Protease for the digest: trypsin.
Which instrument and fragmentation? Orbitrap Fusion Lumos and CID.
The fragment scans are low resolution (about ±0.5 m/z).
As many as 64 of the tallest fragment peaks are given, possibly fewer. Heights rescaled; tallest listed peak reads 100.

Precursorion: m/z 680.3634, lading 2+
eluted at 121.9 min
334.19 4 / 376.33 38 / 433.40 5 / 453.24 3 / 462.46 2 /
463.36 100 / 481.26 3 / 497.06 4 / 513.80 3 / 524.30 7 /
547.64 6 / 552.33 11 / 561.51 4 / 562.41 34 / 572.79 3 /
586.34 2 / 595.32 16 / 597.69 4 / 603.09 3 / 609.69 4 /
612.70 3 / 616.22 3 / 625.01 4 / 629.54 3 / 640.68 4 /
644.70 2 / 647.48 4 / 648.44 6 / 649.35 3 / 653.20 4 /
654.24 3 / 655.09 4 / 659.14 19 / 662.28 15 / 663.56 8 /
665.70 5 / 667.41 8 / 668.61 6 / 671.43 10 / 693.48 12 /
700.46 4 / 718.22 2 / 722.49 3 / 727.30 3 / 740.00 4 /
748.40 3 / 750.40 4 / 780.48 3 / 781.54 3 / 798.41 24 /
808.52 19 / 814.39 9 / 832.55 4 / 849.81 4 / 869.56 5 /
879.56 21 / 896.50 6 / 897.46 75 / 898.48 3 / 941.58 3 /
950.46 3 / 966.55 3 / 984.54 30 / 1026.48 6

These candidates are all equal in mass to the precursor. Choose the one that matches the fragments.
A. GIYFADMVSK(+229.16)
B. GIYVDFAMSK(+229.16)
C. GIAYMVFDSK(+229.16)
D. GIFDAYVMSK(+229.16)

A - GIYFADMVSK(+229.16). Matched ions (b and y): 16 for A, 10 for B, 5 for C and 8 for D.

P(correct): 99%
Labelled peaks:
334.19	b3
376.33	y1
453.24	a4
463.36	y2
481.26	b4
524.30	a5
552.33	b5
562.41	y3
595.32	y8^2+
667.41	b6
671.43	prec-H2O^2+
693.48	y4
780.48	b7-H2O
798.41	b7
808.52	y5
879.56	y6
897.46	b8
898.48	b8 isotope
966.55	b9-H2O
984.54	b9